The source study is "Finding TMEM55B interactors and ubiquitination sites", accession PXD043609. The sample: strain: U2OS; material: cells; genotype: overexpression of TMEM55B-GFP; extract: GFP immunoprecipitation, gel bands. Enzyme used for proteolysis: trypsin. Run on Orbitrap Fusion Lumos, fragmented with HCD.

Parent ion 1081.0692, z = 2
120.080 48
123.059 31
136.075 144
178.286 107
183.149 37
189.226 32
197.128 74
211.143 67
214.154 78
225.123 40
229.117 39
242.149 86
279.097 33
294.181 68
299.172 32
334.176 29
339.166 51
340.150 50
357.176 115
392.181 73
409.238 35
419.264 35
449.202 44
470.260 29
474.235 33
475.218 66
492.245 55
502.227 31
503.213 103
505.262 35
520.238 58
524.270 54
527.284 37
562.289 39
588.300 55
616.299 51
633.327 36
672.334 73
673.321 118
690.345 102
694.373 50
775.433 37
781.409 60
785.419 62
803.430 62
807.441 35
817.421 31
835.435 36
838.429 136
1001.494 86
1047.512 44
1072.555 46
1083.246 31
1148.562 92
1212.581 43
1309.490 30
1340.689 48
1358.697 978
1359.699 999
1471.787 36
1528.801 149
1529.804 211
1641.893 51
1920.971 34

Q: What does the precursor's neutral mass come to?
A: Computed: 2160.124 Da. Method: (m/z − 1.00728) × 2.

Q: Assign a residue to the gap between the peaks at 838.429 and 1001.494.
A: The gap amounts to 163.065; the matching residue is tyrosine (Y) at residue mass 163.063.

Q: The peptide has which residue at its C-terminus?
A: K (lysine).

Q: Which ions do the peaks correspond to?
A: 294.181 = y2 +FK | 524.270 = y4 +TE | 694.373 = y6 +GL | 781.409 = y7 +S | 838.429 = y8 +G | 1001.494 = y9 +Y | 1148.562 = y10 +F | 1358.697 = y12 +PL | 1471.787 = y13 +I | 1528.801 = y14 +G | 1641.893 = y15 +L | 242.149 = b2 +QL | 357.176 = b3 +D | 520.238 = b4 +Y | 633.327 = b5 +L | 690.345 = b6 +G | 803.430 = b7 +I | 492.245 = y9-H2O 2+ | 1340.689 = y12-H2O | 225.123 = b2-NH3 | 339.166 = b3-H2O | 340.150 = b3-NH3 | 502.227 = b4-H2O | 503.213 = b4-NH3 | 616.299 = b5-NH3 | 672.334 = b6-H2O | 673.321 = b6-NH3 | 785.419 = b7-H2O | 214.154 = a2 | 775.433 = a7 | 1072.555 = precursor-NH3 2+ | 183.149 = internal IP-CO | 211.143 = internal IP | 229.117 = internal LD | 279.097 = internal DY | 334.176 = internal YLG | 392.181 = internal LDY | 449.202 = internal DYLG | 505.262 = internal LDYL | 120.080 = imm. F | 136.075 = imm. Y | 1359.699 = y12 M+1 | 1529.804 = y14 M+1

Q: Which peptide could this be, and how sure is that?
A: QLDYLGIPLFYGSGLTEFK
Match probability: 0.99